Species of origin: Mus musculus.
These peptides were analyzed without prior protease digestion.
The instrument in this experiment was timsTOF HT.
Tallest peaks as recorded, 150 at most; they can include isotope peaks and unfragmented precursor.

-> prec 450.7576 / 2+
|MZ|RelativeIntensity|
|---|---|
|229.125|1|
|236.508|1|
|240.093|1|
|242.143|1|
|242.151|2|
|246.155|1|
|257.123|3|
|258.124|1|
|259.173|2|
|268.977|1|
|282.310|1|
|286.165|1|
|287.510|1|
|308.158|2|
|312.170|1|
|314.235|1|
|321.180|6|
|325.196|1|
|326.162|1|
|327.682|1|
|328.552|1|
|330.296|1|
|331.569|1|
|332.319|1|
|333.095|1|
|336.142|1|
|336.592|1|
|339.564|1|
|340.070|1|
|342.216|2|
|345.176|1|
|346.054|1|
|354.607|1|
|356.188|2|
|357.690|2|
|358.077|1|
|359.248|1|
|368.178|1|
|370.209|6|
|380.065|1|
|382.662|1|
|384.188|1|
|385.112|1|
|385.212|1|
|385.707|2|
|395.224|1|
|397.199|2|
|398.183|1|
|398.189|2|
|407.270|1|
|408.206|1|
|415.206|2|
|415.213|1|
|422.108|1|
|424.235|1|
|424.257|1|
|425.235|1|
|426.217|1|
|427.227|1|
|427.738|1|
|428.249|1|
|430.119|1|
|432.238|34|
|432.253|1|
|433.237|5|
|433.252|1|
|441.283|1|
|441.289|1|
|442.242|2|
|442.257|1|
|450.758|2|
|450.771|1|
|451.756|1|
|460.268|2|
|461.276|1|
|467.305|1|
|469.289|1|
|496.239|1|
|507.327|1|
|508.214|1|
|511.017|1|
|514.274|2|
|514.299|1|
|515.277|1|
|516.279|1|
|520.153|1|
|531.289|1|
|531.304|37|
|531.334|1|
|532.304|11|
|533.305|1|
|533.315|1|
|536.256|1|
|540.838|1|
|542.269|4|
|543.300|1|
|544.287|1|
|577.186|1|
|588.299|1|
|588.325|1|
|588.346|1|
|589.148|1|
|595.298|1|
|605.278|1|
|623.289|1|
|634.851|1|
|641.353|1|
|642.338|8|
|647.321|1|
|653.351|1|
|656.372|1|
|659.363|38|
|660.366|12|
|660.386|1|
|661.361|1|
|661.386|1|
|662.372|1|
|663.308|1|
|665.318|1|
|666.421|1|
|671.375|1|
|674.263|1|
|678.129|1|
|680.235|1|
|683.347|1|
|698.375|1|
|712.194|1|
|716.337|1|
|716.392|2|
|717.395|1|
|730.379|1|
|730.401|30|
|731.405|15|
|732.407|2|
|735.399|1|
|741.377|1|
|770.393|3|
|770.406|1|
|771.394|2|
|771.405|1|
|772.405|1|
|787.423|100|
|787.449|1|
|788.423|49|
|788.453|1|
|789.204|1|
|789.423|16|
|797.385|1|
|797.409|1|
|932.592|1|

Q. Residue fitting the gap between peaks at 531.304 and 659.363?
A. The distance between the peaks is 128.059, which fits the residue mass of glutamine (Q), 128.059.

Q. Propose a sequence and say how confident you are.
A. IGAQVWRA
ID confidence: high
Runners-up: none

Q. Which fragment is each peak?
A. 242.151 b3; 246.155 y2; 257.123 internal-GAQ; 258.124 internal-GAQ iso1; 342.216 a4; 370.209 b4; 415.206 y3-NH3; 432.238 y3; 433.237 y3 iso1; 442.242 prec-NH3^2; 442.257 internal-VWR; 450.758 prec^2; 514.274 y4-NH3; 515.277 y4-NH3 iso1; 531.304 y4; 532.304 y4 iso1; 533.305 y4 iso2; 642.338 y5-NH3; 659.363 y5; 660.366 y5 iso1; 730.401 y6; 731.405 y6 iso1; 732.407 y6 iso2; 770.393 y7-NH3; 771.394 y7-NH3 iso1; 787.423 y7; 788.423 y7 iso1; 789.423 y7 iso2